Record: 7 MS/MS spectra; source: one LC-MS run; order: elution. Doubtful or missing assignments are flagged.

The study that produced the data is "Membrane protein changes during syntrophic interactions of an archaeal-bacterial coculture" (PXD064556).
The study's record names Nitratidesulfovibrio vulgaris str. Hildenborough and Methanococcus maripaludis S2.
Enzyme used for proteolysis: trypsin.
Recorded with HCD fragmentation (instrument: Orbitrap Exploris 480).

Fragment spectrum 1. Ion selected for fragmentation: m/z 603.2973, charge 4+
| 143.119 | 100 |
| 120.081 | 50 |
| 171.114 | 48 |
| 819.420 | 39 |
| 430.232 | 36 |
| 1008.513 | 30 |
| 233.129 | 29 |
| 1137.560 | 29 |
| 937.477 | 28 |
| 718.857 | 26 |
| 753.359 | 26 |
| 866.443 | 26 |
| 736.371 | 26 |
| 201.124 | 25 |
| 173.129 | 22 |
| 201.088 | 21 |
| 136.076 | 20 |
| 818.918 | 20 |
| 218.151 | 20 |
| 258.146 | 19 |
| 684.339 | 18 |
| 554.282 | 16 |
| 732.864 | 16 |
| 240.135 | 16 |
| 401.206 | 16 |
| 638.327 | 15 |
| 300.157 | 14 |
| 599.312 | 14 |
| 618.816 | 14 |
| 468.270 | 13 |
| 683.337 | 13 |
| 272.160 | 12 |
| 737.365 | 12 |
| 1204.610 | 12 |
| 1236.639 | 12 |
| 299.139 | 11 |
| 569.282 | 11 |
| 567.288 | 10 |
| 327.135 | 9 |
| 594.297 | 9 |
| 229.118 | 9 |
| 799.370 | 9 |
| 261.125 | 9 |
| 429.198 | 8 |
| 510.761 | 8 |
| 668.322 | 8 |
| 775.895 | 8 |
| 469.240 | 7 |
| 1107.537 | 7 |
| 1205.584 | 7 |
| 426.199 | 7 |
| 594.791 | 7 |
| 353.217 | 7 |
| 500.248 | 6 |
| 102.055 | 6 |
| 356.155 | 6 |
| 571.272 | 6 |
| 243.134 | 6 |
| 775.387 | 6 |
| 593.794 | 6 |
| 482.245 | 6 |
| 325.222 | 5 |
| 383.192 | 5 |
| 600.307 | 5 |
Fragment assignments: y4 468.270; y5 +M 599.312; y5(2+) 300.157; y6 +H 736.371; y8(2+) +NI 482.245; y9(2+) +G 510.761; y10 +S 1107.537; y10(2+) 554.282; y11 +P 1204.610; y12(2+) +Y 684.339; y13(2+) +P 732.864; b2 +YY 327.135; b3 +V 426.199; b5 +LE 668.322; b6 +M 799.370; y11-18(2+) 593.794; y11-17(2+) 594.297; a2 299.139; precursor(2+) 1205.584; int PSGN 356.155; int PSGNI 469.240; E immonium 102.055; F immonium 120.081; Y immonium 136.076
Proposed peptide: YYVLEMFPYPSGNIHMGHVR
Certainty: 99%
Probably mixed in: AVSLAEVEAALDAHPDAK, 3+, precursor 602.99. Ions: b2 171.114; y2 218.151; b3 258.146; y4 430.232; y5 567.288; y6 638.327; y7 753.359; y8 866.443; y9 937.477; y10 1008.513; y11 1137.560

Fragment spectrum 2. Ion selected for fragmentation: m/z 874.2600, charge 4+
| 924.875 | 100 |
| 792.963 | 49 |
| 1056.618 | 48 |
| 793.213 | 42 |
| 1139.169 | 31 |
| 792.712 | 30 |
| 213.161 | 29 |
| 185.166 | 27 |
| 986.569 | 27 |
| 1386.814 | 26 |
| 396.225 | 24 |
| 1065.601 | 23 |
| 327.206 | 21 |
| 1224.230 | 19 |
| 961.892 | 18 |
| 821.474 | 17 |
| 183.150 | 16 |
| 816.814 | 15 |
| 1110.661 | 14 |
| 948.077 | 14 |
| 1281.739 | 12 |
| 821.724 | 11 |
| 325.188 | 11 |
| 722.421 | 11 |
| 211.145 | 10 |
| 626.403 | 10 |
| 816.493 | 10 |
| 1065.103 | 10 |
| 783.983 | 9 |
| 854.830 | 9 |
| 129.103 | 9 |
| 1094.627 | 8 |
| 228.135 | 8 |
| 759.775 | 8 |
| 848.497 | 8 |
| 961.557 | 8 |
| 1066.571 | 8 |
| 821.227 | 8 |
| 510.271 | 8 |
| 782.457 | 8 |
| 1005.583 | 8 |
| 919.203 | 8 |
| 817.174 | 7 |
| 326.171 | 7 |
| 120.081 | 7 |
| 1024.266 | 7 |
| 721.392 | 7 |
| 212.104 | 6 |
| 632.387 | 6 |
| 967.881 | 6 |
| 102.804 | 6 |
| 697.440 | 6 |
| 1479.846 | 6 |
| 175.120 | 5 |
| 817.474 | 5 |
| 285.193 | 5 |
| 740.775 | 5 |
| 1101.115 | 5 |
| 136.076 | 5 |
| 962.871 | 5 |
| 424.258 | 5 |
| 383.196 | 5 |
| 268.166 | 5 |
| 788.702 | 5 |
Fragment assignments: y1 +R 175.120; y6 626.403; y7 +A 697.440; y12(2+) 632.387; y14(2+) +FR 783.983; y15(2+) +E 848.497; y17(2+) +AK 948.077; y18(2+) +D 1005.583; y20(2+) +PL 1110.661; y20(3+) 740.775; y21(2+) +G 1139.169; y21(3+) 759.775; y23(2+) +GL 1224.230; y23(3+) 816.493; y24(2+) +D 1281.739; y24(3+) 854.830; y26(2+) +PI 1386.814; y26(3+) 924.875; y28(3+) +GQ 986.569; y29(3+) +L 1024.266; y30(3+) +P 1056.618; y30(4+) 792.712; y31(3+) +N 1094.627; y31(4+) 821.227; b2 +VL 213.161; b3 +N 327.206; b4 +P 424.258; b7 +LGQ 722.421; a2 185.166; int PL-28 183.150; int PL 211.145; int NP 212.104; int LN 228.135; int PLG 268.166; int LNP 325.188; int PIDG 383.196; int PLGQ 396.225; F immonium 120.081; y30(4+)+i 792.963; y30(4+)+2i 793.213; y31(4+)+i 821.474; y31(4+)+2i 821.724
Proposed peptide: VLNPLGQPIDGLGPLDAKEFRPVELKAPGIIAR
Certainty: 99%

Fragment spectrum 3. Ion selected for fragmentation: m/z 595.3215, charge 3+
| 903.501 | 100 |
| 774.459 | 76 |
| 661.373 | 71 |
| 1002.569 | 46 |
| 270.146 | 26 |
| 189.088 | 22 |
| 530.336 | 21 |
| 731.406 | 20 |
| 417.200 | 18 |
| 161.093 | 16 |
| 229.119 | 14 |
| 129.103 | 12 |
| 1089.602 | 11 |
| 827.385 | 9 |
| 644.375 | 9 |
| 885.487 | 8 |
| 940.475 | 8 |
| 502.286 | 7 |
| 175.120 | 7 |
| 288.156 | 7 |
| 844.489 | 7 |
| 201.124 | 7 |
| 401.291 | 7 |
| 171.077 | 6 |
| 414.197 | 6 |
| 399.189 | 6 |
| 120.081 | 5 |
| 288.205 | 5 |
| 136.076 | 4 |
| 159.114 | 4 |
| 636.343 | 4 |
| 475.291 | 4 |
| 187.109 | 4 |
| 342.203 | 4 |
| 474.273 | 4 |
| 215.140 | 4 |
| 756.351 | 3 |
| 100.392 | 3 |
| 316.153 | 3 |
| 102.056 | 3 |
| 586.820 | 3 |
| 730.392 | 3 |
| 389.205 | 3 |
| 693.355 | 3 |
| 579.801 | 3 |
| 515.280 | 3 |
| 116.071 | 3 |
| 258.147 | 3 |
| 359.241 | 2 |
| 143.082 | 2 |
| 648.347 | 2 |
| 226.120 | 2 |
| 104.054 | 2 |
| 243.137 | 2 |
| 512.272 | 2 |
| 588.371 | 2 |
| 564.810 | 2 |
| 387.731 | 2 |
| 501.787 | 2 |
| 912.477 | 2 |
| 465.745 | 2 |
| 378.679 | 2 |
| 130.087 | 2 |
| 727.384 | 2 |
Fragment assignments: y1 +R 175.120; y3 +LA 359.241; y4 +D 474.273; y6 +GL 644.375; y7 +S 731.406; y8 +L 844.489; b7 756.351; b7(2+) 378.679; b8 +A 827.385; b8(2+) 414.197; b9 +L 940.475; a9 912.477; M immonium 104.054
Proposed peptide: QGRPAMDALLSGLDLAR
Certainty: 90%
Probably mixed in: TSVEIMELLR, 2+, precursor 595.83. Ions: b2 189.088; b3 288.156; y2 288.205; y3 401.291; b4 417.200; y4 530.336; y5 661.373; y6 774.459; y7 903.501; y8 1002.569; y9 1089.602

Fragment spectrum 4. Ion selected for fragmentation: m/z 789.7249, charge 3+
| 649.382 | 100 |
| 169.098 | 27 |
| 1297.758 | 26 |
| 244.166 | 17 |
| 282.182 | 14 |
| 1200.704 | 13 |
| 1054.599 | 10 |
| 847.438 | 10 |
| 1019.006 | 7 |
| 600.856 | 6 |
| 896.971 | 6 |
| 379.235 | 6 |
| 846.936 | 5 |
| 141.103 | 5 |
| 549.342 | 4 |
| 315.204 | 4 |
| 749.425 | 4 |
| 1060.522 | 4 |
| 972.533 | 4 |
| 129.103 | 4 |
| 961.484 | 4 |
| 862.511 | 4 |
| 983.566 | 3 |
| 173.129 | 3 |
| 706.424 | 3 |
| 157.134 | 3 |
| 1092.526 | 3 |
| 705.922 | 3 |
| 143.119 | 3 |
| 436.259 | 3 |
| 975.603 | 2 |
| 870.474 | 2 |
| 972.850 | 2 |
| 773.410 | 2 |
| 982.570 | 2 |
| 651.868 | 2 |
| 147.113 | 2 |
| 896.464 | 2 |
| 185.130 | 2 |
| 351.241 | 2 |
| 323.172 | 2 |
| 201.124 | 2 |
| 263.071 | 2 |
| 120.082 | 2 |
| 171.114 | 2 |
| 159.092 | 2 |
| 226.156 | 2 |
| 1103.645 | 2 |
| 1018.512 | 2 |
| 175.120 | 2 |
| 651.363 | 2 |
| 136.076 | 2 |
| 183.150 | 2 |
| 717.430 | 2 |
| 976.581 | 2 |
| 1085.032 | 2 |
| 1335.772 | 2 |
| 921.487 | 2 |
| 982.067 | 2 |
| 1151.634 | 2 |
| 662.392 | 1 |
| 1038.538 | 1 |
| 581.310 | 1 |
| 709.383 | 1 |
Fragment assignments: y1 +R 175.120; y11(2+) 651.363; y13(2+) +ED 773.410; y14(2+) +F 846.936; y15(2+) +V 896.464; y17(2+) +DE 1018.512; b2 +AI 185.130; a2 157.134; F immonium 120.082; y11(2+)+i 651.868; y14(2+)+i 847.438
Proposed peptide: AIM[+15.9949]DEVFEDFQSMRLPAPVR
Certainty: 90%

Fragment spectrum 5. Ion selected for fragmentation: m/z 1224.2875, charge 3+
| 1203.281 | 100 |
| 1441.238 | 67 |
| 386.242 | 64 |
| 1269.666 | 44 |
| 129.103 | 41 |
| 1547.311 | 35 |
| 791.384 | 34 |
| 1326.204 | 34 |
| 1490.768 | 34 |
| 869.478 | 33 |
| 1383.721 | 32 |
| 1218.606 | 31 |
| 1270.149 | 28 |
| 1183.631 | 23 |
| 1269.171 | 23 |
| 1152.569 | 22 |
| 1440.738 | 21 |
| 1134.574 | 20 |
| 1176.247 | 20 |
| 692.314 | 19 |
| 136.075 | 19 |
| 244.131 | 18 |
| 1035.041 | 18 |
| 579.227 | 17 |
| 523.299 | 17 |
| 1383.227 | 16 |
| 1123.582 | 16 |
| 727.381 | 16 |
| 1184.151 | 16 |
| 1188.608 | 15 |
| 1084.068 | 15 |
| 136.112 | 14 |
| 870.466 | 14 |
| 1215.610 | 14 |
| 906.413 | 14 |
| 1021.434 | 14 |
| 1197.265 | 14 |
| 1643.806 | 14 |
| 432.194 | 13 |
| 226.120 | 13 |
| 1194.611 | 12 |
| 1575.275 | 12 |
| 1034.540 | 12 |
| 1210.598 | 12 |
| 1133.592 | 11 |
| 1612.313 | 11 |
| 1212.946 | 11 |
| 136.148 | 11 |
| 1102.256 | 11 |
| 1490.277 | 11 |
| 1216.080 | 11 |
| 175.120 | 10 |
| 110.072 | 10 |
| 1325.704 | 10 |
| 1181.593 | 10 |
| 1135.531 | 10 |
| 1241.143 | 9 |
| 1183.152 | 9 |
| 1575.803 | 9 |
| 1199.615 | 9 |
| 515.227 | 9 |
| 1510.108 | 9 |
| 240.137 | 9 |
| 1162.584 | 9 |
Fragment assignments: y4 386.242; y5 +H 523.299; y16(2+) 869.478; y19(2+) +TND 1034.540; y20(2+) +V 1084.068; y21(2+) +V 1133.592; y22(2+) +V 1183.152; y24(2+) +GD 1269.171; y25(2+) +L 1325.704; y26(2+) +D 1383.227; y27(2+) +D 1440.738; y28(2+) +V 1490.277; b4 432.194; b5 +M[+15.9949] 579.227; b6 +L 692.314; b7 +V 791.384; b8 +D 906.413; b9 +D 1021.434; b22(2+) 1152.569; y1-18 129.103; b7-64 727.381; precursor-17(3+) 1218.606; int PAA 240.137; H immonium 110.072; y19(2+)+i 1035.041; y24(2+)+i 1269.666; y26(2+)+i 1383.721; y27(2+)+i 1441.238; y28(2+)+i 1490.768
Proposed peptide: GMDKM[+15.9949]LVDDLGDVVVTNDGVTILREMSVEHPAAK
Certainty: 75%
Other candidates: GM[+15.9949]DKMLVDDLGDVVVTNDGVTILREMSVEHPAAK - 15%
Positional isomers that this scan does not fully resolve.

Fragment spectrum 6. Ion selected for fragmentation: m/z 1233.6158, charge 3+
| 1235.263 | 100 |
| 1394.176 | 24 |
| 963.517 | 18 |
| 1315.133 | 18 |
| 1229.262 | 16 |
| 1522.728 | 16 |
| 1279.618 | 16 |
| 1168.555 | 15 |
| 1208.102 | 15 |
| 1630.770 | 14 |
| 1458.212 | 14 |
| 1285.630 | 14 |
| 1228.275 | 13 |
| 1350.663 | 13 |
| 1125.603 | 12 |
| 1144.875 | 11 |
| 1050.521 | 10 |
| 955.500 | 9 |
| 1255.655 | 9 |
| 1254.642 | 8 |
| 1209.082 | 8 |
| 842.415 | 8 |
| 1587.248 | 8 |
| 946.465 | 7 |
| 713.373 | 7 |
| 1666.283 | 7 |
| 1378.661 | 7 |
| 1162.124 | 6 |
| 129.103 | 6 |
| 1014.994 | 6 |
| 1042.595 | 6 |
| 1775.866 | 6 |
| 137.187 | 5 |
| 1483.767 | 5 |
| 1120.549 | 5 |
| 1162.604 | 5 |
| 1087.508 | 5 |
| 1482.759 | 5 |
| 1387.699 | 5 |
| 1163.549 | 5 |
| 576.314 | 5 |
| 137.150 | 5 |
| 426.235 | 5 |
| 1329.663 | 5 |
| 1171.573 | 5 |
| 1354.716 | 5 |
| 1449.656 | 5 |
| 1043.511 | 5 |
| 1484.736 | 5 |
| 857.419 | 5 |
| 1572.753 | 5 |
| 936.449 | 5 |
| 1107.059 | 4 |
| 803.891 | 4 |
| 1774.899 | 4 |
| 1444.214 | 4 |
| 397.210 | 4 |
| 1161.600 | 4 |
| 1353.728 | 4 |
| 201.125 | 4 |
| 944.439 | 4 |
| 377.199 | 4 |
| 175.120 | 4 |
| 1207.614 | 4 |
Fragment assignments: y1 +R 175.120; y6 576.314; y7 +H 713.373; y8 +E 842.415; y9 +I 955.500; y11 +GI 1125.603; y12 +E 1254.642; y13 +V 1353.728; y14 +E 1482.759; b9 1043.511; b11 +LE 1285.630; b17(2+) 944.439; b27-18(2+) 1484.736; y12+i 1255.655; y14+i 1483.767
Proposed peptide: VLESKQENDLEPMSEASVMVEVEGIIEHTAATGR
Certainty: 90%

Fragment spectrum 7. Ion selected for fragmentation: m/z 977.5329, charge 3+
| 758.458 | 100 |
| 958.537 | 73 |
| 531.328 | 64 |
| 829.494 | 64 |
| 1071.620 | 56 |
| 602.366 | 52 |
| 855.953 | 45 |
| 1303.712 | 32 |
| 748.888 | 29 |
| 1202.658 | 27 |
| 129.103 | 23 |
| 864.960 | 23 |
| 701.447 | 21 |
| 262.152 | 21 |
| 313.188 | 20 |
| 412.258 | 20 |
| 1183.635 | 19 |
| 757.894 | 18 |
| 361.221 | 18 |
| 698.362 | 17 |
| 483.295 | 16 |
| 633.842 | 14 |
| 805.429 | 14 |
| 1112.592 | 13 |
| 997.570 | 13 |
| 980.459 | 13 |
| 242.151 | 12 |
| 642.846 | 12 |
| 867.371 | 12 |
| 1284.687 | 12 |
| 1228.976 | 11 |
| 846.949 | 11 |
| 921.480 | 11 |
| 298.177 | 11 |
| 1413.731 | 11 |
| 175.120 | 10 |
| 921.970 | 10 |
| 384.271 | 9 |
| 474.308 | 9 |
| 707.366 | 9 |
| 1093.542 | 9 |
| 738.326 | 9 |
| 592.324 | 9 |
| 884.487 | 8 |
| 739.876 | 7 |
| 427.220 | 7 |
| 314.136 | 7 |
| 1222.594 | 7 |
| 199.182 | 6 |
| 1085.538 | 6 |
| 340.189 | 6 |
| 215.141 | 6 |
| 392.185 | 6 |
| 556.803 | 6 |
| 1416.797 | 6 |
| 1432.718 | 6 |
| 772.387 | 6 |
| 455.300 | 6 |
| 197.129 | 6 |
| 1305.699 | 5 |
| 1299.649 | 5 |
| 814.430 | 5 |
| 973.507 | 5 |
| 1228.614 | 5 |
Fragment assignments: y1 +R 175.120; y2 +S 262.152; y3 +V 361.221; y4 +L 474.308; y5 +G 531.328; y6 +A 602.366; y8 +GV 758.458; y9 +A 829.494; y10 +E 958.537; y11 +L 1071.620; y12 +M 1202.658; y13 +T 1303.712; y14 +L 1416.797; b3 +AGL 242.151; b4 +A 313.188; b5 +V 412.258; b6 +A 483.295; b10 884.487; b11 +L 997.570; b12 +D 1112.592; b12(2+) 556.803; b13 +A 1183.635; b13(2+) 592.324; b14 +T 1284.687; b14(2+) 642.846; b15 +E 1413.731; b15(2+) 707.366; b16(2+) +T 757.894; b17(2+) +L 814.430; b18(2+) +T 864.960; b14-18(2+) 633.842; b15-18(2+) 698.362; b16-18(2+) 748.888; b17-18(2+) 805.429; b18-18(2+) 855.953; b19-18(2+) 921.480; b19-17(2+) 921.970; a6 455.300; int TL-18 197.129; int TL 215.141
Proposed peptide: AGLAVAGKDTLDATETLTMLEAGVAGLVSR
Certainty: 99%
Probably mixed in: DYLLKFNEMQESPLEIIESVDMMR, 3+, precursor 977.48. Ions: b3 392.185; y6 738.326; y7 867.371; y8 980.459; y9 1093.542; y10 1222.594; y12 1432.718